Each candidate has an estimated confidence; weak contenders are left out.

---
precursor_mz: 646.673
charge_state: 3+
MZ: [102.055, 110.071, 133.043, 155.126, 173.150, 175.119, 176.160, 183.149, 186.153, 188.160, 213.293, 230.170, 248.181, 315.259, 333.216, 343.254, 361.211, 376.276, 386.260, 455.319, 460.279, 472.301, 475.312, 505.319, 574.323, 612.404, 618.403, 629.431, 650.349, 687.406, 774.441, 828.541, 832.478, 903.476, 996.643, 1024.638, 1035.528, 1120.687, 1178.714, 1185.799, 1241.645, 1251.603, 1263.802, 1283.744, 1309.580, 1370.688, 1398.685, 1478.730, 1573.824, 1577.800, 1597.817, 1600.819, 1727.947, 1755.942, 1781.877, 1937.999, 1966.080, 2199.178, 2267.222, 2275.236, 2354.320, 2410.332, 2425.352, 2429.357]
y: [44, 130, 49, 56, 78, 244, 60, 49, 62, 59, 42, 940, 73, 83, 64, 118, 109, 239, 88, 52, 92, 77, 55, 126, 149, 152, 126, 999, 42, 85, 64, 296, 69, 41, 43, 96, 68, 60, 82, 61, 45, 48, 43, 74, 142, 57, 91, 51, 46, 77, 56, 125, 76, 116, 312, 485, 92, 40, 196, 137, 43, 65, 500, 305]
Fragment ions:
| m/z | ion |
|---|---|
| 175.119 | y1 +R |
| 629.431 | y3 +PK(tmt) |
| 1035.528 | y6 +C(cam)MD |
| 1251.603 | y8 +SE |
| 1478.730 | y10 +NL |
| 1577.800 | y11 +V |
| 361.211 | b1 +(tmt)-M |
| 460.279 | b2 +V |
| 574.323 | b3 +N |
| 687.406 | b4 +L |
| 774.441 | b5 +S |
| 903.476 | b6 +E |
| 1309.580 | b9 +C(cam)MD |
| 612.404 | y3-NH3 |
| 333.216 | a1 |
| 1937.999 | precursor |
| 102.055 | immonium E |
| 133.043 | immonium C(cam) |
| 230.170 | intact tag |
Hits:
- (tmt)-MVNLSEC(cam)MDPK(tmt)R	very strong
PTMs: a TMT 6/10/11-plex tag on the N-terminus, carbamidomethylation on C7 and a TMT 6/10/11-plex tag on K11
Chemical formula: C75[13C]8H142N20[15N]2O24S3
Theoretical neutral mass: 1936.9939 Da
Cleavages seen: 8 of 11
From protein: Ubiquitin-like modifier-activating enzyme ATG7 (ATG7, O95352)
Organism: Homo sapiens
Measured neutral mass: 1936.997 Da

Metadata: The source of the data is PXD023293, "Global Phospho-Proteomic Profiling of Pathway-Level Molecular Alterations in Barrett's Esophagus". The sample derives from Homo sapiens. The sample: material: esophageal biopsy; multiplexed: Barrett's esophagus, paired adjacent normal and non-Barrett's control biopsies. Enzyme: trypsin. Instrument: Q Exactive HF-X. Peaks come from MaxQuant's processed lists, in which most multiply charged fragments are given as 1+.